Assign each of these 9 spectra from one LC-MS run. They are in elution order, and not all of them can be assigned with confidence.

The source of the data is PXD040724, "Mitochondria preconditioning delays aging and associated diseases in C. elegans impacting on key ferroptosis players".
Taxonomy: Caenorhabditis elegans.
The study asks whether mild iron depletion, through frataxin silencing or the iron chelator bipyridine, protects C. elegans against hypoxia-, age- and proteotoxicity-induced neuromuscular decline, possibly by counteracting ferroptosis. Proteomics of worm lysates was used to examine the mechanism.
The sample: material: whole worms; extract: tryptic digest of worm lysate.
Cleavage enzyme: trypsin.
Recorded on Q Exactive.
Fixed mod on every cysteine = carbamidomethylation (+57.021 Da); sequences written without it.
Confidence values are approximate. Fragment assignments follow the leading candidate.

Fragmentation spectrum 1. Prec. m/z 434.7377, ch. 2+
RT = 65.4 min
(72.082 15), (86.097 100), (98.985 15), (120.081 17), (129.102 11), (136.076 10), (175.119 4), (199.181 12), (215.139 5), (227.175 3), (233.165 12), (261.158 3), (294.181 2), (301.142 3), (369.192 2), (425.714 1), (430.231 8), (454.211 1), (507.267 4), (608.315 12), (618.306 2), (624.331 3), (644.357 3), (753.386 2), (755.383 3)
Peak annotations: 175.119: y1 +R, 507.267: y4 +FQG, 608.315: y5 +T, 755.383: y6 +F, 261.158: b2 +IF, 369.192: y6-H2O²⁺, 233.165: a2, 86.097: imm(L/I), 120.081: imm(F)
Candidate: IFTFQGR - secure, 99%
Modifications: none; Bonds covered: 4 of 6; From protein: Eukaryotic translation initiation factor 3 subunit B (eif-3.B, Q9XWI6); Protein positions: 590-596; Protein's organism: Caenorhabditis elegans; Observed mass: 867.461 Da; Residues the ladder does not order: F4-G6

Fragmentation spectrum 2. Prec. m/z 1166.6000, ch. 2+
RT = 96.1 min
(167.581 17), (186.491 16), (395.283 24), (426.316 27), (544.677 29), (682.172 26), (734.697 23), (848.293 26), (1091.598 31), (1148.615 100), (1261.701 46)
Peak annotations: 1091.598: y10, 1148.615: y11 +G, 1261.701: y12 +I
Candidate: IGCPLDSNTIIGPLHNQQAVGK - uncertain, 60%
Observed mass: 2331.185 Da

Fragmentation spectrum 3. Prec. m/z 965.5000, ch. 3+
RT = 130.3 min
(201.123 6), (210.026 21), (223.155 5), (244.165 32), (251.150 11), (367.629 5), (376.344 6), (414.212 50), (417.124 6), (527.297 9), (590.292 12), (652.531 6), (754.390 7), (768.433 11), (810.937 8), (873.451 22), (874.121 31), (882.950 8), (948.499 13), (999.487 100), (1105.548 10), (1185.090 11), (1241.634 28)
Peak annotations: 244.165: y2 +PK, 999.487: y8, 873.451: y22³⁺, 414.212: b3 +YIH, 527.297: b4 +L, 768.433: b6 +QL, 948.499: b16²⁺, 882.950: b15-H2O²⁺, 223.155: internal IH-CO, 251.150: internal IH
Candidate: YIHLQLIDIQYSASHIPQSEQWPK - uncertain, 60%
Observed mass: 2893.478 Da

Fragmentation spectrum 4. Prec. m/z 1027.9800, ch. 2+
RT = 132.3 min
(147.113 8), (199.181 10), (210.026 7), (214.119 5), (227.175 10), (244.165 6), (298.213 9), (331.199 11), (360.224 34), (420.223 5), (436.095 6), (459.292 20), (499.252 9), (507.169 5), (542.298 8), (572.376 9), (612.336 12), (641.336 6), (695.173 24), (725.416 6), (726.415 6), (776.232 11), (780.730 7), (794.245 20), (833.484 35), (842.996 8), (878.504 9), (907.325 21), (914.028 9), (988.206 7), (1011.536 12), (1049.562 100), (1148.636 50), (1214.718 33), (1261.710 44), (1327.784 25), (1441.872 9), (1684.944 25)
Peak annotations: 147.113: y1 +K, 360.224: y3 +NV, 459.292: y4 +V, 572.376: y5 +L, 833.484: y8 +GGF, 1049.562: y10 +SE, 1148.636: y11 +V, 1261.710: y12 +L, 695.173: b6, 794.245: b7 +V, 907.325: b8 +L, 776.232: b7-H2O, 214.119: internal VN, 436.095: internal DCC
Candidate: SGDCCDVLVSEGGFLVNVK - secure, 99%
Modifications: only the fixed ones; Bonds covered: 9 of 18; From protein: Alpha-carbonic anhydrase domain-containing protein (cah-4, Q21614); Protein positions: 80-98; Protein's organism: Caenorhabditis elegans; Observed mass: 2053.945 Da; Residues the ladder does not order: S1-D6, S10-E11, G12-F14, N17-V18

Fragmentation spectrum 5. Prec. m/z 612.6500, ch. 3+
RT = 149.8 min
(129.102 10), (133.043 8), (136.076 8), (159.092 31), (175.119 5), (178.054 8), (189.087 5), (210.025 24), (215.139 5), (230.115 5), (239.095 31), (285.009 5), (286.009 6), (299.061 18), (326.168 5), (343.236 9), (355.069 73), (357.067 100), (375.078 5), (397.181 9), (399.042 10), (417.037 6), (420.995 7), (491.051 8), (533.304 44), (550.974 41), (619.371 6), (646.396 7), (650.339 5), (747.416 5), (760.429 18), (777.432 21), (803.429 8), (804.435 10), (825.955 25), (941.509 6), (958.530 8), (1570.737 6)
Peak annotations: 175.119: y1 +R, 533.304: y5, 760.429: y7 +NL, 958.530: y9 +PT, 941.509: y9-NH3, 133.043: imm(C(cam)), 159.092: imm(W)
Candidate: LGWLTFCPTNLGTTVR - probable, 90%
Modifications: only the fixed ones; Bonds covered: 4 of 15; From protein: Probable arginine kinase ZC434.8 (ZC434.8, Q27535); Protein positions: 269-284; Protein's organism: Caenorhabditis elegans; Observed mass: 1834.928 Da; Residues the ladder does not order: L1-C7, P8-T9, N10-L11, G12-V15

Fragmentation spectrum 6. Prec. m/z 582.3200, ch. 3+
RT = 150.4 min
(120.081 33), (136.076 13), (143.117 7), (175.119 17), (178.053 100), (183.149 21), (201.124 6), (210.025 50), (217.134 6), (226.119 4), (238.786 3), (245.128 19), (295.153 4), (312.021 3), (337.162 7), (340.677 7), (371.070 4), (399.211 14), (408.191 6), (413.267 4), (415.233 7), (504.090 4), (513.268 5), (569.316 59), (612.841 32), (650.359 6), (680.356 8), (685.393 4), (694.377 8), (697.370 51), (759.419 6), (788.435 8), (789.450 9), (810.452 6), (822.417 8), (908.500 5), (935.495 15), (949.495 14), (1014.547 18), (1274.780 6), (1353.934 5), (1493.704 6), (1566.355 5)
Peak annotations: 175.119: y1 +R, 399.211: y3 +SH, 569.316: y5 +GL, 697.370: y6 +Q, 810.452: y7 +I, 1014.547: y9 +GF, 612.841: y11²⁺ +PI, 694.377: y12²⁺ +Y, 788.435: b7, 935.495: b8 +F, 295.153: y2-NH3, 680.356: y6-NH3, 340.677: y6-NH3²⁺, 183.149: a2, 201.124: internal LS, 217.134: internal PF-CO, 245.128: internal PF, 408.191: internal PFY, 415.233: internal PIGF, 120.081: imm(F), 136.076: imm(Y)
Candidate: LPFYPIGFIQGLSHR - secure, 99%
Modifications: none; Bonds covered: 9 of 14; From protein: Calcium load-activated calcium channel homolog (F22B5.10, Q19714); Protein positions: 114-128; Protein's organism: Caenorhabditis elegans; Observed mass: 1743.938 Da; Residues the ladder does not order: L1-F3, P5-I6, G11-L12, S13-H14

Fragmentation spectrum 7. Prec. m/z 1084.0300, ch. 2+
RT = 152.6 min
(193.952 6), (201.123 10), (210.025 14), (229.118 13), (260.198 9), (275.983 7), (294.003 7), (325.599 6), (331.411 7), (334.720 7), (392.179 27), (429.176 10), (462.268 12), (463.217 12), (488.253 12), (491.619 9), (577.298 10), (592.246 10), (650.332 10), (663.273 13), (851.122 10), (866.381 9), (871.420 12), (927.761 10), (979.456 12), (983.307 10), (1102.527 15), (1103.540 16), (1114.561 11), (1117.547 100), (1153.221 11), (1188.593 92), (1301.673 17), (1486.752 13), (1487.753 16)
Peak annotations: 260.198: y2 +IK, 462.268: y4 +AM, 577.298: y5 +D, 1117.547: y10, 1188.593: y11 +A, 1301.673: y12 +I, 1486.752: y14 +GQ, 229.118: b2 +DL, 392.179: b3 +Y, 463.217: b4 +A, 866.381: b8, 979.456: b9 +I, 663.273: b6-H2O, 201.123: a2, 1487.753: y14 iso1
Candidate: DLYASMGQIAPDSQIDAMIK - secure, 99%
Modifications: none; Bonds covered: 10 of 19; Observed mass: 2166.045 Da; Residues the ladder does not order: D1-L2, S5-M6, G7-Q8, P11-I15, A17-M18, I19-K20

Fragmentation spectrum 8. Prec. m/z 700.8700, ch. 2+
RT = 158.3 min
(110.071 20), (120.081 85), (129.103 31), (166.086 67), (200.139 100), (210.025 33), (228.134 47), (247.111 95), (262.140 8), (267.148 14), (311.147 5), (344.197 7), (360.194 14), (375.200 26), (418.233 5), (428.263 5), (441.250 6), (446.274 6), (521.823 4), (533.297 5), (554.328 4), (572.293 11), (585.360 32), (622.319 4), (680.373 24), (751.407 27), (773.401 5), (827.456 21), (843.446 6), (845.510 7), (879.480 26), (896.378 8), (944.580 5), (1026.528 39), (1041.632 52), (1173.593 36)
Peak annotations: 446.274: y4, 533.297: y5 +S, 680.373: y6 +F, 751.407: y7 +A, 879.480: y8 +Q, 1026.528: y9 +F, 1173.593: y10 +F, 228.134: b2 +NI, 375.200: b3 +F, 428.263: y4-H2O, 200.139: a2, 120.081: imm(F)
Candidate: NIFFQAFSSLAR - secure, 99%
Modifications: none; Bonds covered: 7 of 11; From protein: NADP-dependent oxidoreductase domain-containing protein (CELE_F53F1.2, P91997); Protein positions: 202-213; Protein's organism: Caenorhabditis elegans; Observed mass: 1399.725 Da; Residues the ladder does not order: N1-I2, S9-R12
Likely co-fragmented peptide: VM[Oxidation]LPVFLPLVEK, 2+, precursor 700.91. Ions: 247.111: b2, 360.194: b3, 585.360: y5, 845.510: y7, 944.580: y8, 1041.632: y9

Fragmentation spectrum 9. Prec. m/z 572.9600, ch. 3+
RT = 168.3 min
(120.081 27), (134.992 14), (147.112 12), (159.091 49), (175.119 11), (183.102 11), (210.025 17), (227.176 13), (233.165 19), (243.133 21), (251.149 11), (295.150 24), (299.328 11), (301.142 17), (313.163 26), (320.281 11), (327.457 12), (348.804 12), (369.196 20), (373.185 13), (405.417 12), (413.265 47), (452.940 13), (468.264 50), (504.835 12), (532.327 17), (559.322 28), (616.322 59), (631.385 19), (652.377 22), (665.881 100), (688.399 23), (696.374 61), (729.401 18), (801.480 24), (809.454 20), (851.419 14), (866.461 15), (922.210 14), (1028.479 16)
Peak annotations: 175.119: y1 +R, 369.196: y3 +GH, 468.264: y4 +V, 696.374: y6 +DI, 809.454: y7 +L, 295.150: y2-NH3, 373.185: internal PGFA, 120.081: imm(F), 159.091: imm(W)
Candidate: MPGFAFAWLDIVGHR - probable, 90%
Modifications: none; Bonds covered: 5 of 14; From protein: CCR4-NOT transcription complex subunit let-711 (let-711, Q20937); Protein positions: 2270-2284; Protein's organism: Caenorhabditis elegans; Observed mass: 1715.858 Da; Residues the ladder does not order: M1-W8, D10-I11, G13-H14